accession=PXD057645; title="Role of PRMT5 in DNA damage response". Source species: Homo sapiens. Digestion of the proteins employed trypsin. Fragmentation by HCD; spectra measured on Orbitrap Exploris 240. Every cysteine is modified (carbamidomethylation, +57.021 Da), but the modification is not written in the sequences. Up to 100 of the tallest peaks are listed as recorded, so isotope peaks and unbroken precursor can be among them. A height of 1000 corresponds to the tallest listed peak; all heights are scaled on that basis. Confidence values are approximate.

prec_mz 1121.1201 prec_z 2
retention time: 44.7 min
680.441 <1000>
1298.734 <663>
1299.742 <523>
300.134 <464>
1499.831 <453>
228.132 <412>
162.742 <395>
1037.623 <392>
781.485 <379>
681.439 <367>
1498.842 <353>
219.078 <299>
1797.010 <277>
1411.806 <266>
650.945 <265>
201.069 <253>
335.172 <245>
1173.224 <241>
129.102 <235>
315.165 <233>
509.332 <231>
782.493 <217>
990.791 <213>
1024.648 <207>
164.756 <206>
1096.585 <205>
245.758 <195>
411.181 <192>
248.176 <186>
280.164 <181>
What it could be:
1. MSVQPTVSLGGFE[+14.0157]ITPPVVLR (confidence 0.40)
2. something else (confidence 0.60)
Neutral mass: 2240.226 Da
Ions assigned: 201.069: b2-H2O | 219.078: b2 | 228.132: internal VQ | 300.134: b3-H2O | 315.165: internal SVQ | 680.441: y6 | 681.439: y6 M+1 | 781.485: y7 | 782.493: y7 M+1 | 1037.623: y9 | 1298.734: y12 | 1299.742: y12 M+1 | 1411.806: y13 | 1498.842: y14